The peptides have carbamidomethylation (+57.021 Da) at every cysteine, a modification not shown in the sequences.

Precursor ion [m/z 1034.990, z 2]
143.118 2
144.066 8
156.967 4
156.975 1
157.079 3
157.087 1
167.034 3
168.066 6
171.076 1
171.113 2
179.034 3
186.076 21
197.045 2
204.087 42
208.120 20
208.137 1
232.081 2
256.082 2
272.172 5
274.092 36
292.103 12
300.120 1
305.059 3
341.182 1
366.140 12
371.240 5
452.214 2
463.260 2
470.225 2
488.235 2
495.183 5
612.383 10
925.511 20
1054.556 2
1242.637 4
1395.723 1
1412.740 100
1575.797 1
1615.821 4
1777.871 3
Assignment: AVSTEPTDAAVVPR + O-linked sugar of composition HexNAc1Hex1NeuAc1 (+656.228 Da) (site open) [90%]
Observed mass: 2067.965 Da
Annotation: a(2) at 143.118; HexNAc fragment oxonium at 144.066; HexNAc-2H2O oxonium at 168.066; b(2) at 171.113; HexNAc-H2O oxonium at 186.076; HexNAc oxonium at 204.087; y(2) at 272.172; NeuAc-H2O oxonium at 274.092; NeuAc oxonium at 292.103; b(4)-18 at 341.182; HexHexNAc oxonium at 366.140; y(3) at 371.240; y(9)^2 at 463.260; b(5)-18 at 470.225; b(5) at 488.235; y(6) at 612.383; y(9) at 925.511; y(10) at 1054.556; y(12) at 1242.637; Y0 at 1412.740; Y1 at 1615.821

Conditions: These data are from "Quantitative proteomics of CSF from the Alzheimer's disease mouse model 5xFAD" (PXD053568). Organism of origin: Mus musculus. Recorded for this sample: material: cerebrospinal fluid. Proteolysis was carried out with trypsin. Fragmentation: HCD; instrument: Q Exactive HF.